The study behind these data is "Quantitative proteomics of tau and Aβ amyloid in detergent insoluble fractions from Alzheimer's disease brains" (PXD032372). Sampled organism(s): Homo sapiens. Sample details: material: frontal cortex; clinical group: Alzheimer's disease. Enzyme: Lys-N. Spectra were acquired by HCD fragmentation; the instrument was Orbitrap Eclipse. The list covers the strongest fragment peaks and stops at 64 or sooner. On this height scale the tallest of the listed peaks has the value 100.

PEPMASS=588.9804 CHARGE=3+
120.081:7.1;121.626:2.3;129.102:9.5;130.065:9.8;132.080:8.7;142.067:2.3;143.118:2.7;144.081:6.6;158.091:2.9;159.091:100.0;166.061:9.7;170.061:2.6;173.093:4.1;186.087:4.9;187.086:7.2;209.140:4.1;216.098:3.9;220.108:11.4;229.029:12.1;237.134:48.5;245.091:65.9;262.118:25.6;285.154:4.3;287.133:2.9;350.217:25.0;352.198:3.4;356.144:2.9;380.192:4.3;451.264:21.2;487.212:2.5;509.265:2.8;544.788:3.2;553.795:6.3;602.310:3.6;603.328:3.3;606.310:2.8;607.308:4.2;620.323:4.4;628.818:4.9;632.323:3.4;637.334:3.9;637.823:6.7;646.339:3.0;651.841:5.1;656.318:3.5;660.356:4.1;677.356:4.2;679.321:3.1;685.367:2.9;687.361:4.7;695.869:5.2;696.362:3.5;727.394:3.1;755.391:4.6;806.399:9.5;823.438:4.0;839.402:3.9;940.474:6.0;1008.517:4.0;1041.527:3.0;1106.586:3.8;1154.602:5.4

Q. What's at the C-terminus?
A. Glycine, G.

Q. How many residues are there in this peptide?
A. The peptide is 16 residues long.

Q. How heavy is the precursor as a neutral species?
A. That works out to 1763.919 Da: (m/z − 1.00728) × 3.

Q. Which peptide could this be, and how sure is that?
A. VHLTPEEKTAVNALWG
Estimated probability: 0.99

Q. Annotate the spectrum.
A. 159.091 = W immonium; 237.134 = b2; 262.118 = y2; 350.217 = b3; 451.264 = b4; 806.399 = b7; 553.795 = b10^2; 695.869 = b13^2; 651.841 = b12-NH3^2; 186.087 = int NA; 687.361 = b13-NH3^2; 285.154 = int AVN; 677.356 = b6; 660.356 = b12^2; 173.093 = int TA; 209.140 = a2; 1106.586 = b10; 656.318 = int PEEKTA; 352.198 = int HLT; 603.328 = b11^2; 544.788 = y10^2; 158.091 = int NA-CO; 356.144 = int PEE; 509.265 = b9-H2O^2

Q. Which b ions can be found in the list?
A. b2, b3, b4, b6, b7, b10, b11, b12 and b13.

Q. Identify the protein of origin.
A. Hemoglobin subunit delta (HBD, P02042), residues 2 to 17.

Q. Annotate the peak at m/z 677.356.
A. It is b6 at m/z 677.356: the first 6 residues (VHLTPE), charge 1+.

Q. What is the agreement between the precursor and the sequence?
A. The calculated value is m/z 588.9808, and the resulting error is -0.7 ppm.